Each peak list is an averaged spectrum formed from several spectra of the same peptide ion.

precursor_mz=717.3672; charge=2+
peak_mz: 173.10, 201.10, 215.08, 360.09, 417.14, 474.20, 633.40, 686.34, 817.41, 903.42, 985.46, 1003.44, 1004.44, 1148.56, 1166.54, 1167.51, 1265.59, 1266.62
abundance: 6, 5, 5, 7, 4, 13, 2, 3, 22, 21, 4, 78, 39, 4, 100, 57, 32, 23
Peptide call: APVYGETLEELGR
ID confidence: 90%
Modified residues: none
Elemental formula: C63H100N16O22
Calculated monoisotopic mass: 1432.7198 Da
Order not shown by the fragments: A1-P2, G5-E6, T7-E9, E10-R13
Explained peaks: y(4) (474.20), y(7) (817.41), y(9) (1003.44), y(10) (1166.54), y(11) (1265.59), y(11)^2+ (633.40), y(2)-NH3 (215.08), y(9)-H2O (985.46), y(10)-H2O (1148.56), y(9) iso1 (1004.44), y(10) iso1 (1167.51), y(11) iso1 (1266.62)

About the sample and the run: The sample comes from Zea mays. Fragmented by HCD. Fragments were measured at unit resolution, so match them within 0.5 m/z.